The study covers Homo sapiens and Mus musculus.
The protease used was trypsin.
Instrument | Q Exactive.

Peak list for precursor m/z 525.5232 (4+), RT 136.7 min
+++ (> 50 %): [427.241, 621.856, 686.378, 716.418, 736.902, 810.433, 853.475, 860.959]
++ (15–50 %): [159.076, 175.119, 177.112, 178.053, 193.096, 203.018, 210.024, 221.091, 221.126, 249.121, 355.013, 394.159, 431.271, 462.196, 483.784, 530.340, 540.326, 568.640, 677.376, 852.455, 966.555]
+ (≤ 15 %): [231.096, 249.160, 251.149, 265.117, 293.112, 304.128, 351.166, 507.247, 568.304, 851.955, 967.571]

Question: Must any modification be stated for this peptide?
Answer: No.

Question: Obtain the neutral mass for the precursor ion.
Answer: 2098.064 Da, i.e. (m/z − 1.00728) × 4.

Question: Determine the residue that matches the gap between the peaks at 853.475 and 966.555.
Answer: Peak-to-peak difference 113.080; matches leucine or isoleucine (L/I), residue mass 113.084.

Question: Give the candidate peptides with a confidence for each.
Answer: ASGYTFTEYIIHWVKQR
Confidence in the match: 99%
Alternatives: nothing close

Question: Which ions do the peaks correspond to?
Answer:
159.08  b_2
175.12  y_1
193.10  int GY-CO
221.09  int GY
221.13  int TF-CO
231.10  int TE
249.12  int TF
251.15  int IH
265.12  int YT
293.11  int EY
394.16  int TEY
427.24  y_6^2
431.27  y_3
462.20  b_5-H2O
483.78  y_7^2
507.25  int TEYI
530.34  y_4
540.33  y_8^2
621.86  y_9^2
677.38  y_10-H2O^2
686.38  y_10^2
716.42  y_5
736.90  y_11^2
810.43  y_12^2
851.96  y_13-H2O^2
852.46  y_13-H2O^2 iso1
853.48  y_6
860.96  y_13^2
966.56  y_7

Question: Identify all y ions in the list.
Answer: y1, y3, y4, y5, y6, y7, y8, y9, y10, y11, y12 and y13.